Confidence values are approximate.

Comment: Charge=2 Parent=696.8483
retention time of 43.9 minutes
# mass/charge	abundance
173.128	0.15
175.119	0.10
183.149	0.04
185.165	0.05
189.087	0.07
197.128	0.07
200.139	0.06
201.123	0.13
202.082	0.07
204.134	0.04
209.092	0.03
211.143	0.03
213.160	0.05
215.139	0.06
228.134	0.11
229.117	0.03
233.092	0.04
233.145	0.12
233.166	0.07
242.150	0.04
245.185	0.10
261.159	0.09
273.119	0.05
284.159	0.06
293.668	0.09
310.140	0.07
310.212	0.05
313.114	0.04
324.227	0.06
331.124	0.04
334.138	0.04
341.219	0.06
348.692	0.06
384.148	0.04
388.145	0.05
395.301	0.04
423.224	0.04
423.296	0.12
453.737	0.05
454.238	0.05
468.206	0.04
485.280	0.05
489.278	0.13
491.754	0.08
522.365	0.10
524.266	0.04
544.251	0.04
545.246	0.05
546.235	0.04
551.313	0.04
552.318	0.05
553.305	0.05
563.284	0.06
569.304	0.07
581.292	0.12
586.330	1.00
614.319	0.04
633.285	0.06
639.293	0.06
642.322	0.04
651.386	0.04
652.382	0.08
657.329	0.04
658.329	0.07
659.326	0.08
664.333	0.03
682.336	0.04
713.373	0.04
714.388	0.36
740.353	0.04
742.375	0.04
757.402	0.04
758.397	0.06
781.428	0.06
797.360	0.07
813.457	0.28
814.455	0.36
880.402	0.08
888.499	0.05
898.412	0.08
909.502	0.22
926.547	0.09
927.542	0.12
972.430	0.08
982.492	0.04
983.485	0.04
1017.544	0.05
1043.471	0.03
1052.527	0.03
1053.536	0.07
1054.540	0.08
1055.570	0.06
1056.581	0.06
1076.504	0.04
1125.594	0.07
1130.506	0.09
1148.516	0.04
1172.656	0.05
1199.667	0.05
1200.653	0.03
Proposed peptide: TGPPDITDTYSLL (good)
Mods: none
Chemical formula: C62H97N13O23
Error: +0.0 ppm
Matched intensity: 11%
Bond coverage: 6 of 12
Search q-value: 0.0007
Precursor neutral mass: 1391.682 Da
Order not fixed by the main ion series: T1-D5, Y10-S11
Peak identities: 228.134 a3 | 245.185 y2 | 468.206 b5 | 563.284 b6-H2O | 581.292 b6 | 664.333 b7-H2O | 682.336 b7 | 797.360 b8 | 880.402 b9-H2O | 898.412 b9 | 1043.471 b10-H2O | 1130.506 b11-H2O | 1148.516 b11

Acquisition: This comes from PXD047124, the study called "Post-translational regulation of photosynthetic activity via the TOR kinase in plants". Species sampled: Nicotiana benthamiana. Recorded for this sample: material: leaf; treatment: AZD-8055 (TOR inhibitor); dose: 10 µM. The proteins had been digested by trypsin. The instrument in this experiment was Q Exactive; ions were fragmented by HCD.